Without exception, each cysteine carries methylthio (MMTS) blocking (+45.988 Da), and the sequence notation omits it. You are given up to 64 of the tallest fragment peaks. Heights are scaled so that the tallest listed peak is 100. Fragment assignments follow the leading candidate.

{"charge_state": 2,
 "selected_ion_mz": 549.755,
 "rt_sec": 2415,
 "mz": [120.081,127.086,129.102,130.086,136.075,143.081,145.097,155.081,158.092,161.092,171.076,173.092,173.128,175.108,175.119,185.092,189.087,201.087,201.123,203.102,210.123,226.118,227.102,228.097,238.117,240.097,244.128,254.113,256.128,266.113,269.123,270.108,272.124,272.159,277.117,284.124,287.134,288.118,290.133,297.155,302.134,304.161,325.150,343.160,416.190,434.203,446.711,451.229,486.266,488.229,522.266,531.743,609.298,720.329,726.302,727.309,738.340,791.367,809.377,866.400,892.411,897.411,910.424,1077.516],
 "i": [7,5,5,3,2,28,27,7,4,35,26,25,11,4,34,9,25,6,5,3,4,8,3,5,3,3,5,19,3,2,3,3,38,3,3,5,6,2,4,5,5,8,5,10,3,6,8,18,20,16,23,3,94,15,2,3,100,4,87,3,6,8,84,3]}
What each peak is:
- y1, 175.119
- y2, 304.161
- y3, 451.229
- y4, 522.266
- y5, 609.298
- y6, 738.340
- y7, 809.377
- y8, 910.424
- b2, 189.087
- b3, 290.133
- y1-NH3, 158.092
- y2-NH3, 287.134
- y3-NH3, 434.203
- y6-H2O, 720.329
- y7-H2O, 791.367
- y8-H2O, 892.411
- y8-H2O++, 446.711
- b2-H2O, 171.076
- b3-H2O, 272.124
- b4-H2O, 343.160
- a2, 161.092
- TA-CO internal, 145.097
- TA-H2O internal, 155.081
- TA internal, 173.092
- TT-CO internal, 175.108
- TT-H2O internal, 185.092
- AE internal, 201.087
- TT internal, 203.102
- AES-H2O internal, 270.108
- FE internal, 277.117
- TAE-H2O internal, 284.124
- AES internal, 288.118
- TAE internal, 302.134
- Imm-F, 120.081
Best hit: STTAESAFER
Confidence: near certain
Modified residues: none; Bonds covered: 8 of 9

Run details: Organism(s): Marchantia polymorpha. Protease for the digest: trypsin. Precursors were fragmented using HCD; instrument: Orbitrap Exploris 480.